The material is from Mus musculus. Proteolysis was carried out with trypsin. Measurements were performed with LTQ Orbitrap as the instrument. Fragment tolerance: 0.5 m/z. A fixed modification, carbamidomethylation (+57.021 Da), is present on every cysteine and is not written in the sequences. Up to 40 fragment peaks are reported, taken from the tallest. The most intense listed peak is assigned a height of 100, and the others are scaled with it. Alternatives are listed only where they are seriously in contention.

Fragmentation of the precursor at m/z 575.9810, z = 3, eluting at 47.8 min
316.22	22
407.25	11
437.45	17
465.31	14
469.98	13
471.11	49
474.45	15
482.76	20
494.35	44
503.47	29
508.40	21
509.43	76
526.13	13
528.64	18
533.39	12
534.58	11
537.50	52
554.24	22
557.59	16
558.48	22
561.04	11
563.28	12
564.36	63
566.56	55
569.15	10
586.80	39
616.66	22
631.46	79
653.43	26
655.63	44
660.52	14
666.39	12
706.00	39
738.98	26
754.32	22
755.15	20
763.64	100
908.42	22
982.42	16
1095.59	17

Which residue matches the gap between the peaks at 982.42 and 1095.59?
The peaks are 113.17 apart, matching leucine or isoleucine (L/I) with residue mass 113.08.

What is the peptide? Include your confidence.
SLDTHVTNNLHSIIR(+6.02)
Estimated confidence: secure
Could also be: n/a

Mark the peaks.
{"316.22": "b3", "407.25": "y3", "437.45": "y11³⁺", "471.11": "y12³⁺", "482.76": "b9-H2O²⁺", "494.35": "y4", "509.43": "y13³⁺", "537.50": "y9²⁺", "554.24": "b5", "586.80": "y10²⁺", "631.46": "y5", "653.43": "b6", "655.63": "y11²⁺", "660.52": "b12²⁺", "706.00": "y12²⁺", "754.32": "b7", "763.64": "y13²⁺", "982.42": "b9", "1095.59": "b10"}

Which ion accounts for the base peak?
The signal at m/z 763.64 is annotated y13²⁺: the last 13 residues (DTHVTNNLHSIIR), charge 2+.

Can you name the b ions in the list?
b3, b5, b6, b7, b9, b10 and b12.

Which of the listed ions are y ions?
y3, y4, y5, y9, y10, y11, y12 and y13.

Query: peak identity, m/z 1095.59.
m/z: 1095.59 | Ion: b10 | Description: the first 10 residues (SLDTHVTNNL), charge 1+